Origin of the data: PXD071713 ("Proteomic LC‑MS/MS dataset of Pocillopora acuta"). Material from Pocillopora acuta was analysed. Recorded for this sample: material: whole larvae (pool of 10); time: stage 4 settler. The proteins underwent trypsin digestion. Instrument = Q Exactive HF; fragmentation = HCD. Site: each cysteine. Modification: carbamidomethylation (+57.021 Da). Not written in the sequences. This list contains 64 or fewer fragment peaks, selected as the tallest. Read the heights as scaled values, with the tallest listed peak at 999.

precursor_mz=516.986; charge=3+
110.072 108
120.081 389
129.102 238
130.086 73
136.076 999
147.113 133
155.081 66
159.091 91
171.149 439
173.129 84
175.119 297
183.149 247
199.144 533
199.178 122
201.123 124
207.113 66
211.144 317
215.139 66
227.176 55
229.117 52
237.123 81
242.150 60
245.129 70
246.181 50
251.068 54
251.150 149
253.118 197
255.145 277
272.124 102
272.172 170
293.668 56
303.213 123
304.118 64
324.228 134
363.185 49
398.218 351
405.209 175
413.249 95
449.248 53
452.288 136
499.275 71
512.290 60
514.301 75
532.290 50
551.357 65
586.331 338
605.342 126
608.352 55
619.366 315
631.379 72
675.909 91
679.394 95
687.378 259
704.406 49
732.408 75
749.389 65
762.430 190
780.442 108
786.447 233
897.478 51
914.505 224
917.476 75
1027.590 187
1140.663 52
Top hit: VVIPLLQVTPGEKR
Chance of being right: 99%
Other candidates: n/a
Mods: none | Calculated monoisotopic mass: 1547.9399 Da | Explained intensity: 37% | Backbone bonds with an ion: 10 of 13 | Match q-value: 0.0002 | Stretches of unproven order: P10-E12
Assigned peaks:
mz,ion
175.119,y1
303.213,y2
586.331,y5
293.668,y5^2
687.378,y6
786.447,y7
914.505,y8
1027.590,y9
514.301,y9^2
1140.663,y10
619.366,y11^2
413.249,y11^3
675.909,y12^2
199.144,b2
897.478,y8-NH3
171.149,a2
324.228,int. IPL
452.288,int. PLLQ
551.357,int. PLLQV